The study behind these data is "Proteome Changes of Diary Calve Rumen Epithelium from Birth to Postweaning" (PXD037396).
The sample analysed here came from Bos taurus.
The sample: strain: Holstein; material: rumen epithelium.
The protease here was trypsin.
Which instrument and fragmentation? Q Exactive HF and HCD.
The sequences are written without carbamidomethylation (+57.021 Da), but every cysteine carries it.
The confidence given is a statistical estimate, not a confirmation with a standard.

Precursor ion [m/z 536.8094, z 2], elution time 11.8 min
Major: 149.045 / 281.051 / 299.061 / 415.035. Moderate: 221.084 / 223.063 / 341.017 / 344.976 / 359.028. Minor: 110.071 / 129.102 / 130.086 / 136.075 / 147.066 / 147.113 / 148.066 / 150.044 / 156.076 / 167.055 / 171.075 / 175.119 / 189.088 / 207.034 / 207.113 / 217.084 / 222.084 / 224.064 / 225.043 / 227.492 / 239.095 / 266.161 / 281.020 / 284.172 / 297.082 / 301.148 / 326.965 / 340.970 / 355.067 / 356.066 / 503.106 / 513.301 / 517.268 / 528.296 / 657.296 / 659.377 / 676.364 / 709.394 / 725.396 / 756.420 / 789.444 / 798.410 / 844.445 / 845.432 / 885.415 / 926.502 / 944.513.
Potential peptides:
1) KGDIVYIHK (confidence 0.90)
Molecular formula: C50H81N13O13; Monoisotopic mass: 1071.6077 Da; Error: -3.2 ppm; Explained intensity: 9%; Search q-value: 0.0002; From protein: Vinexin (SORBS3, A0A3Q1M0U3); Protein positions: 442-450; Neutral mass: 1071.604 Da; Order not shown by the fragments: G2-D3
Identified fragments: 110.07 (imm(H)), 129.10 (y1-H2O), 130.09 (y1-NH3), 136.08 (imm(Y)), 147.11 (y1), 266.16 (y2-H2O), 284.17 (y2), 301.15 (b3), 513.30 (b5), 528.30 (precursor-NH3^2), 659.38 (y5), 676.36 (b6), 789.44 (b7), 926.50 (b8), 944.51 (y8)